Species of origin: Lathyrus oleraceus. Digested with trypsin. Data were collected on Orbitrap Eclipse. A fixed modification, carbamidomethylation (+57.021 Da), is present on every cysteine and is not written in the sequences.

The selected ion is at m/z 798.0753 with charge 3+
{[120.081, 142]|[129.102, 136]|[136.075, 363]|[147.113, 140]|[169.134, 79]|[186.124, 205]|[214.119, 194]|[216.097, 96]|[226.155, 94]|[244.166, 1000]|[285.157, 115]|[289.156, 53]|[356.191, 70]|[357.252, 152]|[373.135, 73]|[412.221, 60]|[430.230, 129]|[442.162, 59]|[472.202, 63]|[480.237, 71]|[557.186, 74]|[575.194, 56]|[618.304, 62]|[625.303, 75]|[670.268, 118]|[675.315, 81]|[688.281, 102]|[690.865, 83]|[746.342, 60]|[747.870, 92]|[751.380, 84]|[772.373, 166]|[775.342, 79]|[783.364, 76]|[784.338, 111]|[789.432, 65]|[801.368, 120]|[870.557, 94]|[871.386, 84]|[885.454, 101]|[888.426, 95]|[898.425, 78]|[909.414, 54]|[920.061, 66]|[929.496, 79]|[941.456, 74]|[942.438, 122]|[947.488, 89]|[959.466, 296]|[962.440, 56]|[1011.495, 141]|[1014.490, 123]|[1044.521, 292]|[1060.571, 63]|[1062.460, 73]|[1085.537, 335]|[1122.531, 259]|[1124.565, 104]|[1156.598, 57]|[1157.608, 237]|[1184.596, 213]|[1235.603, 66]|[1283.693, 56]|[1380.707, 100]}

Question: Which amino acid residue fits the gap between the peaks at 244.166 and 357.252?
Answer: The interval measures 113.086 and matches leucine or isoleucine (L/I), residue mass 113.084.

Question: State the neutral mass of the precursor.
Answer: Take the m/z, subtract 1.00728, multiply what remains by 3, and you get 2391.204 Da.

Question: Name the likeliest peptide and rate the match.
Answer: {"NVAAGM[Oxidation]TGGLAYILDEDNTLIPK": 0.99}

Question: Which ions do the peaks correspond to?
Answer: 129.102 y1-H2O, 136.075 immonium Y, 147.113 y1, 186.124 a2, 214.119 b2, 216.097 internal NT, 226.155 y2-H2O, 244.166 y2, 285.157 b3, 356.191 b4, 357.252 y3, 775.342 b9, 888.426 b10, 929.496 y8, 941.456 b11-H2O, 942.438 b11-NH3, 959.466 b11, 1044.521 y9, 1122.531 b12, 1157.608 y10, 1235.603 b13

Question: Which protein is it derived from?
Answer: glutamate synthase (ferredoxin) (KIW84_032656, A0A9D4XTP6, Pisum sativum), residues 1513 to 1535.

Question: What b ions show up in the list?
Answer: b2, b3, b4, b9, b10, b11, b12 and b13.

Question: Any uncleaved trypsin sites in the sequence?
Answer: No site was missed.

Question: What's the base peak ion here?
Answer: That's y2 at m/z 244.166, in other words the last 2 residues (PK), charge 1+.